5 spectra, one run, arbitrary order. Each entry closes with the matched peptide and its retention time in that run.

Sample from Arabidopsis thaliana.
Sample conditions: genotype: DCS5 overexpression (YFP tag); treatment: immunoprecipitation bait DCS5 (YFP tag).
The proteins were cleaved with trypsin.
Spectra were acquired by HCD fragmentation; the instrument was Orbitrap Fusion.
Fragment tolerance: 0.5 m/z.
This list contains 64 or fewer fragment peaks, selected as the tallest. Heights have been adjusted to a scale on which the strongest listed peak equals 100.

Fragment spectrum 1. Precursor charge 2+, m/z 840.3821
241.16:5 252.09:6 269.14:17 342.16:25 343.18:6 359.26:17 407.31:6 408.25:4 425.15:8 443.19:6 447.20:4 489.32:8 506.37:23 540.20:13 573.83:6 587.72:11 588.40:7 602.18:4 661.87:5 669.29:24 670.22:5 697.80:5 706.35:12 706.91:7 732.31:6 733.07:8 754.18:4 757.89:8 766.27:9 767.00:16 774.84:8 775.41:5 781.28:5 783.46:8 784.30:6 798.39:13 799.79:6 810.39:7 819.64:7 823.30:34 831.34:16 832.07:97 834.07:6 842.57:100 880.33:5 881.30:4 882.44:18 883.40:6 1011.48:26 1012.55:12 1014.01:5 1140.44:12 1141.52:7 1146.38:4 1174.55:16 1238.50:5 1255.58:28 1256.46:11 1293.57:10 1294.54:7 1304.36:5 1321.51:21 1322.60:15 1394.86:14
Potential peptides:
  MHRDEEVNYFPSR | confident, 99%
Labelled peaks: 1255.58 (y10), 1011.48 (y8 or b8), 342.16 (y3-NH3), 669.29 (b5 or y5), 506.37 (y4 or y8++), 1321.51 (b10), 882.44 (y7), 359.26 (y3), 269.14 (b2), 1174.55 (b9), 831.34 (parent-H2O++), 1322.60 (b10 M+1), 540.20 (b4), 798.39 (b6), 1140.44 (y9), 706.35 (y11++), 1256.46 (y10 M+1), 587.72 (b9++), 1293.57 (a10), 425.15 (b3), 489.32 (y4-NH3), 774.84 (y12++), 783.46 (y6), 1141.52 (y9 M+1), 252.09 (b2-NH3), 407.31 (b3-H2O), 883.40 (y7 M+1), 1238.50 (y10-NH3), 880.33 (b7-NH3), 781.28 (b6-NH3), 241.16 (a2)
Recorded at 34.0 min

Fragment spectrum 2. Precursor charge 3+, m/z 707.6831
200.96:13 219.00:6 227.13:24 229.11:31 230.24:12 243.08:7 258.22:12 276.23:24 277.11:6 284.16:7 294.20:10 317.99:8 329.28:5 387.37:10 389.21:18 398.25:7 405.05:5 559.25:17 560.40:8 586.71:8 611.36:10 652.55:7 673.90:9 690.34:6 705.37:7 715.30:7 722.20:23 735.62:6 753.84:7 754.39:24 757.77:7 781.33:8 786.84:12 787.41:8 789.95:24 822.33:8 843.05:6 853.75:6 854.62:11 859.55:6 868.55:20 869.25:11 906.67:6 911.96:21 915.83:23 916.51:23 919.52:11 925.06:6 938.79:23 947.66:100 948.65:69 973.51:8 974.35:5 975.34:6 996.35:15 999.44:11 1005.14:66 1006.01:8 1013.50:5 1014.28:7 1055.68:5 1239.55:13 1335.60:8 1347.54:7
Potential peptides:
  LIGMEAPGIHETTYNSIM[+15.9949]K | confident, 99%
Labelled peaks: 947.66 (y17++), 276.23 (y2-H2O), 227.13 (b2), 389.21 (y3-H2O), 1239.55 (y10), 919.52 (y16++), 611.36 (y10-H2O++), 294.20 (y2), 1335.60 (y11-NH3), 973.51 (y8), 753.84 (y13++), 705.37 (y12++), 284.16 (b3), 974.35 (y8 M+1)
Recorded at 51.2 min

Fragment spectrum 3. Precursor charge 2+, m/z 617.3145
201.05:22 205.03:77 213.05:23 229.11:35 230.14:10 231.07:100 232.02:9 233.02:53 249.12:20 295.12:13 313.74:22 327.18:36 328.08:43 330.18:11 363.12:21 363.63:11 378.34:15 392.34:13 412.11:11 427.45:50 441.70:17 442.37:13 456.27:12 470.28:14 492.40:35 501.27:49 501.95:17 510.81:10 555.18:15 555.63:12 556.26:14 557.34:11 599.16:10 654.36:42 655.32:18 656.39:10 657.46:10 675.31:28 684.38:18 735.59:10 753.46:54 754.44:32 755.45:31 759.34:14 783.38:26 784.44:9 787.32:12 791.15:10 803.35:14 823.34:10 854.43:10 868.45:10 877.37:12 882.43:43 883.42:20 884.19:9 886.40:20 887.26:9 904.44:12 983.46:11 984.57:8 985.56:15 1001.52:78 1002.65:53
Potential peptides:
  MTPTKPMVVET | confident, 99%
Labelled peaks: 231.07 (y2-H2O), 1001.52 (y9), 205.03 (a2), 1002.65 (y9 M+1), 233.02 (b2), 501.27 (y9++), 675.31 (y6), 886.40 (b8), 249.12 (y2), 985.56 (b9), 803.35 (y7), 759.34 (a7), 787.32 (b7), 904.44 (y8), 330.18 (b3), 983.46 (y9-H2O), 868.45 (b8-H2O), 887.26 (b8 M+1), 984.57 (y9-H2O M+1)
Recorded at 40.1 min

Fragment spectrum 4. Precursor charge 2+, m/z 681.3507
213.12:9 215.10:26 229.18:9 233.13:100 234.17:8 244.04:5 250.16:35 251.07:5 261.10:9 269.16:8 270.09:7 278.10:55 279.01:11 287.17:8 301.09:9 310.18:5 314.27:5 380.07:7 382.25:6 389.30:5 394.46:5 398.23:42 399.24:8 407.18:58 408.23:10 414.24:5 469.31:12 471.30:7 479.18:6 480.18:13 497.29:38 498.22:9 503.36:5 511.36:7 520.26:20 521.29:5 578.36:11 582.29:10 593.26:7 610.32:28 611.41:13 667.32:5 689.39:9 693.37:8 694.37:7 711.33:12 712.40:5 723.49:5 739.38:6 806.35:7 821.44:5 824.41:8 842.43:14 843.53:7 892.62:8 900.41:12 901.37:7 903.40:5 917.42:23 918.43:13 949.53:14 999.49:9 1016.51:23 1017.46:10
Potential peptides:
  NYELPDGQVITI | confident, 99%
Labelled peaks: 233.13 (y2), 407.18 (b3), 278.10 (b2), 250.16 (a2), 215.10 (y2-H2O), 917.42 (b8), 1016.51 (b9), 520.26 (b4), 842.43 (y8), 918.43 (b8 M+1), 900.41 (b8-NH3), 408.23 (b3 M+1), 1017.46 (b9 M+1), 999.49 (b9-NH3), 261.10 (b2-NH3), 843.53 (y8 M+1), 901.37 (b8-NH3 M+1), 503.36 (b4-NH3), 521.29 (b4 M+1), 389.30 (b3-H2O)
Recorded at 75.7 min

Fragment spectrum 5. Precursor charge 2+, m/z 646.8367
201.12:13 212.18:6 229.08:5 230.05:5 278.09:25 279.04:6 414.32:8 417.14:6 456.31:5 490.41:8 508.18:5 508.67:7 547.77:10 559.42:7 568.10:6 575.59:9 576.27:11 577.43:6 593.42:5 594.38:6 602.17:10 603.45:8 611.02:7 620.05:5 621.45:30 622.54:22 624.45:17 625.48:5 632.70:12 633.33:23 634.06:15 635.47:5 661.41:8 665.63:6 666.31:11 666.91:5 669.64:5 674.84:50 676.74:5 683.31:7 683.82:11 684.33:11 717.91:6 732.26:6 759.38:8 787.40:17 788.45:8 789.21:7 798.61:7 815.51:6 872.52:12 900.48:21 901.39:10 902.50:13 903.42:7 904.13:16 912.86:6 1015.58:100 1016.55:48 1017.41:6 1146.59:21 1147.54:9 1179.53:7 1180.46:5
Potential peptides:
  ISGRPLYLDMQ | confident, 99%
Labelled peaks: 1015.58 (b9), 1016.55 (b9 M+1), 278.09 (y2), 1146.59 (b10), 900.48 (b8), 624.45 (b6), 787.40 (b7), 201.12 (b2), 872.52 (a8), 901.39 (b8 M+1), 1147.54 (b10 M+1), 788.45 (b7 M+1), 414.32 (b4), 1179.53 (y10), 1180.46 (y10 M+1), 230.05 (a3), 625.48 (b6 M+1)
Recorded at 54.0 min